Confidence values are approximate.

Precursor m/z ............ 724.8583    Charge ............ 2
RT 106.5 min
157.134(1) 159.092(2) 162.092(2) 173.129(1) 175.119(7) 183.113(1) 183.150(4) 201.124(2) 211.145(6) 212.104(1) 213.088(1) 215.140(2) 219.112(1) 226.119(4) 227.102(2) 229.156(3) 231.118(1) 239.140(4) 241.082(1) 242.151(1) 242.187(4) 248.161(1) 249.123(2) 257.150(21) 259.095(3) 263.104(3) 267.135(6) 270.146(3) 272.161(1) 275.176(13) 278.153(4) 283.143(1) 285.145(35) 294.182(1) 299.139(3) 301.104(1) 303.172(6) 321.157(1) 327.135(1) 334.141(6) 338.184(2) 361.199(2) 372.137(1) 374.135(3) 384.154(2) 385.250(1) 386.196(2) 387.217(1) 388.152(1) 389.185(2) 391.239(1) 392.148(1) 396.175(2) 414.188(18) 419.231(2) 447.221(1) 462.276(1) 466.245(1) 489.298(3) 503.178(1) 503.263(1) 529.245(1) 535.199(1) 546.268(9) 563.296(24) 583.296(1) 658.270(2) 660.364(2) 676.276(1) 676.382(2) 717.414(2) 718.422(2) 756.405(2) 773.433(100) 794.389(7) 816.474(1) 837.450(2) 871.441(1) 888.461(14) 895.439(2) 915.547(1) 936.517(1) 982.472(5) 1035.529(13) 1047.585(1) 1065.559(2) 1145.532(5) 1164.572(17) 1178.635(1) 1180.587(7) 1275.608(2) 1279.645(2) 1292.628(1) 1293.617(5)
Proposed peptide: [Acetyl]-IEEFDPLPQYR
Certainty: 45%
Other contenders: [Acetyl]-LEEFDPLPQYR (45%)
Precursor neutral mass: 1447.702 Da
Annotated peaks, taking the likeliest candidate: 175.119 is y(1); 183.150 is int PL-28; 211.145 is int PL; 213.088 is int DP; 226.119 is int PQ; 241.082 is int EE-18; 257.150 is a(2); 259.095 is int EE; 263.104 is int FD; 267.135 is b(2)-18; 285.145 is b(2); 321.157 is y(2)-17; 338.184 is y(2); 374.135 is int EFD-18; 386.196 is a(3); 387.217 is y(6)^2; 389.185 is int PQY; 392.148 is int EFD; 396.175 is b(3)-18; 414.188 is b(3); 466.245 is y(3); 546.268 is y(4)-17; 563.296 is y(4); 658.270 is b(5)-18; 676.382 is y(5); 756.405 is y(6)-17; 773.433 is y(6); 871.441 is y(7)-17; 888.461 is y(7); 1035.529 is y(8); 1164.572 is y(9); 1275.608 is y(10)-18; 1293.617 is y(10)

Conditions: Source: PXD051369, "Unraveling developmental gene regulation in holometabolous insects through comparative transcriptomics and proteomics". Biological source: Bombyx mori. The proteins were cleaved with trypsin. The fragmentation method was HCD, and the measurements were made on Orbitrap Exploris 480.